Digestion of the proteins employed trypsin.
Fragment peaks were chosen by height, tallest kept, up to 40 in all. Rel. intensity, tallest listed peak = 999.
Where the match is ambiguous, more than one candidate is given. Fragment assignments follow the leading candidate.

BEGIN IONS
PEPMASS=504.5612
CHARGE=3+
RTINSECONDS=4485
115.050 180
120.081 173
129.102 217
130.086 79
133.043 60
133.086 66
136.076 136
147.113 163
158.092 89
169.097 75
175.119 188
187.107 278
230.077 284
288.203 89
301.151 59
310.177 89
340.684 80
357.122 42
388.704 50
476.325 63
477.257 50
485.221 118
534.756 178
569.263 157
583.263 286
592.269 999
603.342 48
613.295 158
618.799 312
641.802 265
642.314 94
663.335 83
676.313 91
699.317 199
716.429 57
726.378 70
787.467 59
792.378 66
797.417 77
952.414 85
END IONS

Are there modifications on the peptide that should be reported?
Yes, it has formylation on S5 and carbamidomethylation on C7.

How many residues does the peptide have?
Residues: 12.

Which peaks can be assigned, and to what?
y1+ +R at 175.12, y4++ +WYR at 340.68, y6++ +C(cam)E at 485.22, y7++ +V at 534.76, y8++ +S(fo) at 592.27, y9++ +V at 641.80, y10++ +D at 699.32, b2+ +GG at 115.05, b3+ +D at 230.08, y1-NH3+ at 158.09, y3-NH3+ at 477.26, y4-NH3+ at 663.34, y5-NH3+ at 792.38, y6-NH3+ at 952.41, y8-H2O++ at 583.26, imm C(cam) at 133.04, imm Y at 136.08

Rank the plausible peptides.
GGDVS(fo)VC(cam)EWYRR
Assignment confidence: fairly high

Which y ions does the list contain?
y1, y4, y6, y7, y8, y9 and y10.

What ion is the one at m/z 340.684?
The signal at m/z 340.684 is annotated y4++: the last 4 residues (WYRR), charge 2+.

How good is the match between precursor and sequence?
The expected m/z is 504.5614, making the error -0.4 ppm.

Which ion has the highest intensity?
The ion y8++ accounts for m/z 592.269: the last 8 residues (SVCEWYRR), charge 2+.